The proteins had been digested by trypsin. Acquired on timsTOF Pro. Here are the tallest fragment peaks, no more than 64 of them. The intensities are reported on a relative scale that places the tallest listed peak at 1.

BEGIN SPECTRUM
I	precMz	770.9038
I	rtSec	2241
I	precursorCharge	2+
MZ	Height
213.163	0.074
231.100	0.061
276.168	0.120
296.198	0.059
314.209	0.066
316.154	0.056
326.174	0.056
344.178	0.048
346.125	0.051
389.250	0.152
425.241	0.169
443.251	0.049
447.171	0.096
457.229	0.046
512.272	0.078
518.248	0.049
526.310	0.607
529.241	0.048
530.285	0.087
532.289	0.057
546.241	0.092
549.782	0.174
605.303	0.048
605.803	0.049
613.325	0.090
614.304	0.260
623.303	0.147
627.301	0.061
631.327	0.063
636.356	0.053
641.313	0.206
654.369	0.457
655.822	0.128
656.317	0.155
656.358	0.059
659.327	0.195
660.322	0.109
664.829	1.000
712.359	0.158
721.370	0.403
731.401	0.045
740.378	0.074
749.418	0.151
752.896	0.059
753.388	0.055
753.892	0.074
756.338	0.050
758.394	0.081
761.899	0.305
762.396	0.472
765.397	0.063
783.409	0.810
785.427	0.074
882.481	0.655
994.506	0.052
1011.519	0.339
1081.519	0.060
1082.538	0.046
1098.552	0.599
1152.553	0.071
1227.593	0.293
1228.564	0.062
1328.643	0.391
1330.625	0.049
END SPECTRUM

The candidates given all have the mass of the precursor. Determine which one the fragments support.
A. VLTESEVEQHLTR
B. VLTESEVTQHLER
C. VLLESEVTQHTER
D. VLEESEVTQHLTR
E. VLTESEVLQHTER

VLTESEVEQHLTR, labeled A. For the b and y ions, the match counts are 21 for A, 16 for B, 4 for C, 9 for D and 16 for E.

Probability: 0.99
Peak assignments:
664.829: y11++
783.409: y6
882.481: y7
526.310: y4
1098.552: y9
762.396: precursor-NH3++
654.369: y5
721.370: y12++
1328.643: y11
1011.519: y8
761.899: precursor-H2O++
1227.593: y10
614.304: y10++
641.313: b6-H2O
659.327: b6
549.782: y9++
425.241: b4-H2O
712.359: y12-H2O++
656.317: y11-NH3++
389.250: y3
655.822: y11-H2O++
276.168: y2
447.171: internal TESE
530.285: b5
758.394: b7
512.272: b5-H2O
213.163: b2
740.378: b7-H2O
1152.553: b10
314.209: b3
631.327: a6
765.397: y6-H2O
231.100: internal TE
1081.519: y9-NH3
296.198: b3-H2O
636.356: y5-H2O
994.506: y8-NH3
346.125: internal ESE
605.803: y10-H2O++ isotope
443.251: b4
605.303: y10-H2O++